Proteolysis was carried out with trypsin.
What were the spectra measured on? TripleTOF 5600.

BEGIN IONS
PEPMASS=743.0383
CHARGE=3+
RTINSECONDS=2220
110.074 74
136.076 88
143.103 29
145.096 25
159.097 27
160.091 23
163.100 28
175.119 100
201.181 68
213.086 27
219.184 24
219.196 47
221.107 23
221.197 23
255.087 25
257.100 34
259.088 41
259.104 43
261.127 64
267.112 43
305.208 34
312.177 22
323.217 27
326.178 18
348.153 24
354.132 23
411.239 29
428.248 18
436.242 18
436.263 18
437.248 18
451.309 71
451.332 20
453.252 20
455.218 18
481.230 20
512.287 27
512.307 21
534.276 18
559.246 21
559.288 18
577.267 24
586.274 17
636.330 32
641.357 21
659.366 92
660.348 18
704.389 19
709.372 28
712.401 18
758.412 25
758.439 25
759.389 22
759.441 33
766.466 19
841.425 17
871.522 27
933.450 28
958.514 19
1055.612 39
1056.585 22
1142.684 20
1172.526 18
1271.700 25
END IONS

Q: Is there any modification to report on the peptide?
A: Yep: acetylation on the N-terminus.

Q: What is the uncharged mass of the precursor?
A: The expression (m/z − 1.00728) × 3 evaluates to 2226.093 Da.

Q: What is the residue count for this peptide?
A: Residue count: 19.

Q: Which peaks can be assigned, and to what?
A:
175.12 → y_1
312.18 → y_2
411.24 → y_3
512.29 → y_4
659.37 → y_5
758.44 → y_6
871.52 → y_7
436.26 → y_7 2+
1055.61 → y_9
636.33 → y_11 2+
261.13 → b_2
348.15 → b_3
577.27 → b_5
1172.53 → b_10
641.36 → y_5-H2O
559.25 → b_5-H2O
110.07 → H immonium

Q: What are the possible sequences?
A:
* [Acetyl]-AFSQTLEHESPSLVFTVHR: 0.99